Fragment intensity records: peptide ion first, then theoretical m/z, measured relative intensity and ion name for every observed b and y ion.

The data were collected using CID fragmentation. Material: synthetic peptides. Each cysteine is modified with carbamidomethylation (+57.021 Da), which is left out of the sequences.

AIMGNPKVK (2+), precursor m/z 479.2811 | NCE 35
147.1128 50 y1
185.1284 210 b2
246.1812 40 y2
293.1896 20 y5²⁺
316.1689 40 b3
356.6942 40 b7²⁺
373.1904 40 b4
374.2762 40 y3
387.2206 959 y7²⁺
406.2284 60 b8²⁺
443.7626 220 y8²⁺
471.3289 190 y4
487.2333 20 b5
584.2861 30 b6
585.3719 120 y5
642.3933 539 y6
712.3810 50 b7
773.4338 999 y7
811.4495 140 b8

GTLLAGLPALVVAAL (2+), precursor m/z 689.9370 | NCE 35
203.1390 18 y2
272.1605 36 b3
274.1761 18 y3
373.2445 55 y4
385.2445 182 b4
456.2816 182 b5
472.3130 127 y5
513.3031 91 b6
585.3970 73 y6
626.3872 854 b7
753.4869 999 y8
794.4771 73 b9
866.5710 91 y9
907.5612 164 b10
923.5924 273 y10
994.6295 400 y11
1006.6295 200 b11
1105.6980 145 b12
1107.7136 36 y12
1176.7351 109 b13
1247.7722 109 b14

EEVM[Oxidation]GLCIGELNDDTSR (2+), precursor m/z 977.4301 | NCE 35
358.1609 20 b3
363.1987 70 y3
478.2256 70 y4
505.1963 20 b4
562.2177 20 b5
593.2526 110 y5
675.3018 100 b6
707.2955 350 y6
725.3356 10 y13²⁺
798.8533 290 y14²⁺
820.3795 290 y7
835.3325 80 b7
848.3875 230 y15²⁺
912.9088 40 y16²⁺
948.4165 270 b8
949.4221 280 y8
1005.4380 50 b9
1006.4436 999 y9
1119.5277 310 y10
1134.4806 60 b10
1247.5647 90 b11
1279.5583 689 y11
1361.6075 50 b12
1392.6423 30 y12
1449.6638 230 y13
1476.6345 40 b13
1591.6615 10 b14
1596.6992 30 y14
1692.7091 20 b15
1779.7412 20 b16

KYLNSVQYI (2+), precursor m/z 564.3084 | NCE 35
292.1656 78 b2
295.1652 607 y2
405.2496 235 b3
423.2238 215 y3
498.7611 705 b8²⁺
519.2925 98 b4
522.2922 59 y4
606.3246 59 b5
609.3243 78 y5
705.3930 353 b6
723.3672 98 y6
833.4516 999 b7
836.4512 39 y7
996.5149 431 b8

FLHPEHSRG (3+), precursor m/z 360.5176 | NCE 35
228.6193 20 y4²⁺
261.1598 100 b2
312.6606 30 b5²⁺
319.1725 40 y3
341.6670 390 y6²⁺
381.1901 30 b6²⁺
398.2187 70 b3
410.1964 999 y7²⁺
456.2314 40 y4
466.7385 160 y8²⁺
502.7567 20 b8²⁺
585.2739 30 y5
682.3267 60 y6

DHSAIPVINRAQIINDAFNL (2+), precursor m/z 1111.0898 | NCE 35
340.1252 10 b3
393.2133 140 y3
411.1623 150 b4
524.2463 450 b5
579.2773 10 y5
621.2991 20 b6
637.8462 20 y11²⁺
651.8493 30 b12²⁺
693.3203 80 y6
708.3913 20 b13²⁺
720.3675 70 b7
751.4097 20 y13²⁺
764.9333 50 b14²⁺
800.9439 20 y14²⁺
806.4043 110 y7
821.9548 70 b15²⁺
833.4516 70 b8
849.4703 50 y15²⁺
879.4683 150 b16²⁺
906.0123 30 y16²⁺
914.9869 390 b17²⁺
919.4883 70 y8
941.5309 20 y17²⁺
947.4945 50 b9
985.0469 10 y18²⁺
988.5211 639 b18²⁺
1045.5425 599 b19²⁺
1047.5470 80 y9
1053.5764 280 y19²⁺
1103.5956 40 b10
1174.6327 90 b11
1274.6852 60 y11
1302.6913 170 b12
1388.7281 120 y12
1415.7754 270 b13
1501.8121 120 y13
1528.8595 300 b14
1600.8806 10 y14
1642.9023 50 b15
1697.9333 999 y15
1757.9293 30 b16
1811.0173 70 y16
1882.0546 30 y17
1969.0865 50 y18

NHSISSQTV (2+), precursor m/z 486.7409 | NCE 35
219.1339 220 y2
252.1091 20 b2
339.1411 10 b3
347.1925 90 y3
377.6776 30 b7²⁺
428.2014 999 b8²⁺
429.7194 20 y8²⁺
434.2245 60 y4
452.2252 140 b4
521.2566 100 y5
539.2573 50 b5
626.2892 110 b6
634.3406 20 y6
721.3727 30 y7
754.3478 340 b7
855.3955 140 b8

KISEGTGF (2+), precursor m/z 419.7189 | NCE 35
166.0863 599 y1
223.1077 769 y2
242.1863 380 b2
324.1554 100 y3
329.2183 310 b3
337.1794 70 b7²⁺
381.1768 320 y4
458.2609 410 b4
510.2195 310 y5
515.2824 100 b5
597.2515 699 y6
616.3301 999 b6
673.3515 929 b7

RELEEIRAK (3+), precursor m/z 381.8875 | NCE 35
147.1128 70 y1
187.6292 10 y3²⁺
200.1212 40 b3²⁺
218.1499 60 y2
244.1712 999 y4²⁺
264.6425 30 b4²⁺
286.1510 270 b2
308.6925 410 y5²⁺
329.1638 40 b5²⁺
373.2138 390 y6²⁺
374.2510 270 y3
399.2350 480 b3
429.7558 80 y7²⁺
463.7563 280 b7²⁺
487.3351 340 y4
494.2771 30 y8²⁺
499.2749 320 b8²⁺
528.2776 500 b4
616.3777 220 y5
657.3203 460 b5
745.4203 20 y6

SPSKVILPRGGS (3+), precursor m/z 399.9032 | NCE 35
185.0921 40 b2
237.1270 230 y5²⁺
293.6690 90 y6²⁺
306.6894 90 b6²⁺
350.2110 210 y7²⁺
363.2314 559 b7²⁺
376.1939 30 y4
463.7927 30 y9²⁺
473.2467 999 y5
489.8084 20 b9²⁺
499.2875 40 b5
507.3087 140 y10²⁺
546.8298 30 b11²⁺
555.8351 140 y11²⁺
586.3307 80 y6
612.3715 180 b6
725.4556 80 b7

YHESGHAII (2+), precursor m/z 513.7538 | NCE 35
245.1860 40 y2
301.1295 170 b2
356.1459 70 b6²⁺
391.6645 509 b7²⁺
430.1721 50 b3
432.2221 70 y8²⁺
448.2065 999 b8²⁺
597.3355 40 y6
711.2845 50 b6
726.3781 130 y7
782.3217 160 b7
895.4057 30 b8

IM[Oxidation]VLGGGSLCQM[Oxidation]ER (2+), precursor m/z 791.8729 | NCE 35
261.1267 130 b2
304.1616 20 y2
360.1952 290 b3
451.1969 60 y3
473.2792 140 b4
498.7155 20 y8²⁺
527.2263 10 y9²⁺
530.3007 70 b5
555.7369 30 y10²⁺
579.2555 130 y4
587.3221 70 b6
612.2790 40 y11²⁺
644.3436 80 b7
661.8132 120 y12²⁺
731.3756 70 b8
735.3309 110 y13²⁺
739.2862 350 y5
844.4597 110 b9
852.3702 140 y6
939.4023 160 y7
996.4237 210 y8
1004.4904 60 b10
1053.4452 340 y9
1110.4667 999 y10
1132.5490 50 b11
1223.5507 370 y11
1279.5844 20 b12
1322.6191 320 y12
1408.6270 70 b13